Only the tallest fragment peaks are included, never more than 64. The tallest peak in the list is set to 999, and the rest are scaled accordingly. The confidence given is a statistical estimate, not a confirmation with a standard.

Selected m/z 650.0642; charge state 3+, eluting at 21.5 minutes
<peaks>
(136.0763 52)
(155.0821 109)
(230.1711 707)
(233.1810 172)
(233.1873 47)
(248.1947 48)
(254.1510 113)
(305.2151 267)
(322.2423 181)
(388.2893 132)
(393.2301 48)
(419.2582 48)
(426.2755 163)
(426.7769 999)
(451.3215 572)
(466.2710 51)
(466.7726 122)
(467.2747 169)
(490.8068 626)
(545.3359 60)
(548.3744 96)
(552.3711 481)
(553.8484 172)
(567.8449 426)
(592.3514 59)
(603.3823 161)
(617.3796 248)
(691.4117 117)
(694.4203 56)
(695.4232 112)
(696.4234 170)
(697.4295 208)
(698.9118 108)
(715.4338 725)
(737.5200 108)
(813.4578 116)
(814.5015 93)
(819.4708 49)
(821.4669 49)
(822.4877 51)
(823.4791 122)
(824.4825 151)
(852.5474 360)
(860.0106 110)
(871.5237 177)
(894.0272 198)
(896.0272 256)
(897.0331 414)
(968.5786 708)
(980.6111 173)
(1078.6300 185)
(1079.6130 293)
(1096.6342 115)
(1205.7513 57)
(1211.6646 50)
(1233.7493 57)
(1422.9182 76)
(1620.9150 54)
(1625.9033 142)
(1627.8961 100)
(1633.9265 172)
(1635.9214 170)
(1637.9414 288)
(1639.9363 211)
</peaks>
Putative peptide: (+304.21)-K(+304.21)DQPGVYTK(+304.21) (confidence 0.99)
Mods: a TMTpro tag on the N-terminus, a TMTpro tag on K1 and a TMTpro tag on K9
Molecular formula: C70[13C]21H149N15[15N]6O24
Cleavages seen: 8 of 8
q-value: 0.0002
From protein: Plasma kallikrein (Klkb1, P26262)
Protein positions: 605-613
Species: Mus musculus
Neutral mass: 1947.171 Da
Ions assigned: imm Y (136.0763); int(PG) (155.0821); int(PGV) (254.1510); intact tag (305.2151); b(2)(2+) (426.7769); y(1) (451.3215); b(3)(2+) (490.8068); y(2) (552.3711); b(5)(2+) (567.8449); b(6)(2+) (617.3796); y(3)-H2O (697.4295); b(7)(2+) (698.9118); y(3) (715.4338); b(1) (737.5200); y(4) (814.5015); b(2) (852.5474); y(5) (871.5237); y(6) (968.5786); b(3) (980.6111); y(7)-H2O (1078.6300); y(7)-NH3 (1079.6130); y(7) (1096.6342); a(6) (1205.7513); y(8) (1211.6646); b(6) (1233.7493)

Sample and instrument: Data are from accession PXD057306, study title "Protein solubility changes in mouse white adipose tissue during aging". Organism: Mus musculus. Experimental condition: run type: fraction series; material: white adipose tissue; fraction: basic pH reverse phase fraction 34. Proteins were digested with trypsin. Run on Q Exactive HF, fragmented with HCD.